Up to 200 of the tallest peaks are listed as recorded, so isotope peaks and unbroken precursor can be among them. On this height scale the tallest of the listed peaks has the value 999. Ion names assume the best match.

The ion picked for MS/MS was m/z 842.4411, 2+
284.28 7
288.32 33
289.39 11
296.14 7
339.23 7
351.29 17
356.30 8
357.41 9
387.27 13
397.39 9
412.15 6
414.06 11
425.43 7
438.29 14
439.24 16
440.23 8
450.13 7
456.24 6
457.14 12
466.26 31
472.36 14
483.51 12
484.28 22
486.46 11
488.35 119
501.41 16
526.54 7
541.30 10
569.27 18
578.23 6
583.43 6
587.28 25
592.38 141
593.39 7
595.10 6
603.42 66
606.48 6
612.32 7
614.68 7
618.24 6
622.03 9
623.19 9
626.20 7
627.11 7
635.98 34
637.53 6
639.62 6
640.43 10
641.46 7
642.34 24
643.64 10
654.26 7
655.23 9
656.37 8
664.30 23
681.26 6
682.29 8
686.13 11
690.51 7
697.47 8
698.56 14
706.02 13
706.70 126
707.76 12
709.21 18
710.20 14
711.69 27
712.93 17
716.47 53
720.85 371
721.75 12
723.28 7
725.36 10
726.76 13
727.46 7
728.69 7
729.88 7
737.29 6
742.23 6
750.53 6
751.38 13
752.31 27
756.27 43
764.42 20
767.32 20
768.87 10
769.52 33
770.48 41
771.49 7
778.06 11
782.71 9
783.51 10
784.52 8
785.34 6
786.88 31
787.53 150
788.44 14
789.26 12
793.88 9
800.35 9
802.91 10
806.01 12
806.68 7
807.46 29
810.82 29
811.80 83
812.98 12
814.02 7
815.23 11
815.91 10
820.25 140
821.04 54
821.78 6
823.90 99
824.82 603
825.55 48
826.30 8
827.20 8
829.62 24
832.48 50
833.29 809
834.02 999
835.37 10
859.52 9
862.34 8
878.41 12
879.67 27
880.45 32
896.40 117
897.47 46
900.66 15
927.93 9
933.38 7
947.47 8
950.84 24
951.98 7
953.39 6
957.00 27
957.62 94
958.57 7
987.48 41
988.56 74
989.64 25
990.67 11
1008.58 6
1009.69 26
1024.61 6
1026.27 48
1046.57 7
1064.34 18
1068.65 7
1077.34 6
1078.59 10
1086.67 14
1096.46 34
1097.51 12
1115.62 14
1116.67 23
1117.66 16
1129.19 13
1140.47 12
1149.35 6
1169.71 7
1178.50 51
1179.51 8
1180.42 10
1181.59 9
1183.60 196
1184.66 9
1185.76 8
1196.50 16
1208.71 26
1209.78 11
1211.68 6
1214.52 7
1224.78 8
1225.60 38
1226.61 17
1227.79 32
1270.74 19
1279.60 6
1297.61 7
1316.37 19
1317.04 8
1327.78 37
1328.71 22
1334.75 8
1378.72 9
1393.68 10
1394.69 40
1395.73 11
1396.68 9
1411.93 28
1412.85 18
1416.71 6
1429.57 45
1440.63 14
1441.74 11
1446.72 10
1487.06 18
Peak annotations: b5-NH3 (484.28); y4 (488.35); y11++ (592.38); y5 (603.42); y12++ (635.98); y6 (716.47); y14++ (720.85); b8-NH3 (767.32); y7-NH3 (770.48); y7-NH3 13C (771.49); y7 (787.53); y7 13C (788.44); precursor-H2O++ (833.29); b9-NH3 (880.45); b9 (897.47); y9 (957.62); y9 13C (958.57); y11 (1183.60); y11 13C (1184.66); y13 (1327.78); y13 13C (1328.71)
Peptide candidates:
- QDLGSPEGIALDHLGR[+6.0201]	0.99
Chemical formula: C65[13C]6H116N22O25; Calculated monoisotopic mass: 1682.8683 Da; Mass error: -0.4 ppm; Backbone bonds with an ion: 9 of 15; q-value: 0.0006; From protein: Nidogen-1 (Nid1, P10493); Position in protein: 1016-1031; Precursor neutral mass: 1682.868 Da; Order not shown by the fragments: Q1-D2, P6-E7, G8-I9, H13-R16

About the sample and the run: The analysed material came from Mus musculus. Recorded for this sample: strain: TtT/GF; material: cultured cells; silac mix: vehicle (light) and SB431542 TGFβ receptor I inhibitor (heavy); fraction: fraction 3. Digestion of the proteins employed trypsin. The mass spectrometer was LTQ Orbitrap. Fragments were measured at unit resolution, so match them within 0.5 m/z.